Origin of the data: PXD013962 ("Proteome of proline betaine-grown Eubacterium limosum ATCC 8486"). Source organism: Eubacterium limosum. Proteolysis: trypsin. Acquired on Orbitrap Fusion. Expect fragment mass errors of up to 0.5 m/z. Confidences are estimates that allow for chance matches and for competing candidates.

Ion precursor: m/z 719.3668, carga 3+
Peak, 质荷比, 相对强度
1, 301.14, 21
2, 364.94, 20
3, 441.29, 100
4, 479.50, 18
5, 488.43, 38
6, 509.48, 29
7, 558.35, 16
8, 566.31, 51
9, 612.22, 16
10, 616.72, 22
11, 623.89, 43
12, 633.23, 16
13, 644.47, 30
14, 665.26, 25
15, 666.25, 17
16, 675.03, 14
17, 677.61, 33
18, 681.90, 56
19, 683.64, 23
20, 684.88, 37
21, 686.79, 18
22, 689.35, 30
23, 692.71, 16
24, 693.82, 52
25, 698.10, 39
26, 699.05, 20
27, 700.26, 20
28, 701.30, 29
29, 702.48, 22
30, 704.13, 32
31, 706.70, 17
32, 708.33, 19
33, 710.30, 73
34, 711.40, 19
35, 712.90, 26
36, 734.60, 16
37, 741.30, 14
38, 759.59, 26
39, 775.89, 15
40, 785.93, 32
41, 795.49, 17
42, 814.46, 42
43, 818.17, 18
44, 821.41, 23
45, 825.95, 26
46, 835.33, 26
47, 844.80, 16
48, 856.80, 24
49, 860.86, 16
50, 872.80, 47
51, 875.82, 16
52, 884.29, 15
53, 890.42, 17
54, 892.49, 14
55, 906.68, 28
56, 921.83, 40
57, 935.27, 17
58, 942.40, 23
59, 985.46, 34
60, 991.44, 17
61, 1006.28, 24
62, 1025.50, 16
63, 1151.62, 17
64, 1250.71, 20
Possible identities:
- ITVVGPDIDDPQFDGVDVVR	high
Calculated mass: 2155.0797 Da; Share of listed intensity explained: 24%; Neutral mass: 2155.079 Da; Order not fixed by the main ion series: I1-V3, G5-D9, P11-Q12, G15-V16, D17-V18, V19-R20
Peak identities:
488.43	y4
644.47	y6
759.59	y7
906.68	y8
566.31	y10^2
623.89	y11^2
872.80	y16^2
921.83	y17^2
1025.50	b10
1250.71	b12
942.40	b18^2
795.49	b8 or y14^2
835.33	b16^2 or y15-H2O^2
892.49	b17^2 or b9-H2O